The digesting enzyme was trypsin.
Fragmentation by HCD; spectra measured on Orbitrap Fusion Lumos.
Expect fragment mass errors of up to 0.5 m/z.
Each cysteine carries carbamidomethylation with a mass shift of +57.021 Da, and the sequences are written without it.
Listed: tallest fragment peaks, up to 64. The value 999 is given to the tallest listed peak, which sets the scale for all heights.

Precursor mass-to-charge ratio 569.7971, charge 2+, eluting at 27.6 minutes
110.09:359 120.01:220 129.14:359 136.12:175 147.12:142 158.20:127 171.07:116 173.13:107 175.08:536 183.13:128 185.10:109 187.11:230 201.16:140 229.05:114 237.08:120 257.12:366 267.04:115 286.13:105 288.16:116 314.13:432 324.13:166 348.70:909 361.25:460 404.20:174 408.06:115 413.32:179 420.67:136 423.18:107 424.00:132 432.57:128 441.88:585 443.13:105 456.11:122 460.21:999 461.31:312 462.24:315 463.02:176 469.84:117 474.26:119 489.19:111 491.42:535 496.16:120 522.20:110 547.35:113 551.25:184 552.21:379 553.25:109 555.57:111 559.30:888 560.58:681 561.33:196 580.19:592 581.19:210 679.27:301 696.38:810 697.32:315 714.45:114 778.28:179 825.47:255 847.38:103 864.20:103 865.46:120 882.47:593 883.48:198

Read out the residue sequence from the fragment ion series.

A neutral mass of 1137.580 Da follows from the precursor at m/z 569.7971 with charge 2+.

The y series goes from the C-terminus, and its starting value is water plus a proton (19.018):
y1 175.08: +156.06 = R
y? 361.25: +186.17 = tentatively W, or A + D, or E + G, or S + V, order unknown
y? 460.21: +98.96 = V
y? 559.30: +99.09 = V
y? 696.38: +137.08 = H
y? 825.47: +129.09 = E
y? 882.47: +57.00 = G
Subtracting the last y ion from MH+: 256.12 = maybe K/Q + K/Q

b-ion series, N-terminus onward, starting at 1.007 (a proton):
b2 257.12: +256.11 = maybe K/Q + K/Q
b3 314.13: +57.01 = G
b4 443.13: +129.00 = E
b5 580.19: +137.06 = H
b6 679.27: +99.08 = V
b7 778.28: +99.01 = V
MH+ minus water minus the last b ion: 342.30 = tentatively R + W, order unknown

Together the steps give <gap 256.11>GEHVV<gap 186.17>R, with each open stretch written as its mass.

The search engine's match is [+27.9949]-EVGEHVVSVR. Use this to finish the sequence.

256.11 Da is [+27.9949]-EV, whose residues add up to 256.106.
186.17 Da is SV, whose residues add up to 186.100.
The whole peptide comes to 1137.578 Da, against 1137.580 measured.

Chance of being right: 90%
Ions assigned: [(110.09, "Imm-H"), (175.08, "y1"), (229.05, "a2"), (257.12, "b2"), (286.13, "a3"), (314.13, "b3"), (348.70, "y6++"), (361.25, "y3"), (413.32, "y7++"), (441.88, "y8++"), (443.13, "b4"), (460.21, "y4"), (461.31, "y4 iso1"), (491.42, "y9++"), (559.30, "y5"), (560.58, "precursor-H2O++"), (580.19, "b5"), (581.19, "b5 iso1"), (679.27, "b6"), (696.38, "y6"), (697.32, "y6 iso1"), (778.28, "b7"), (825.47, "y7"), (847.38, "b8-H2O"), (865.46, "b8 or y8-NH3"), (882.47, "y8"), (883.48, "y8 iso1")]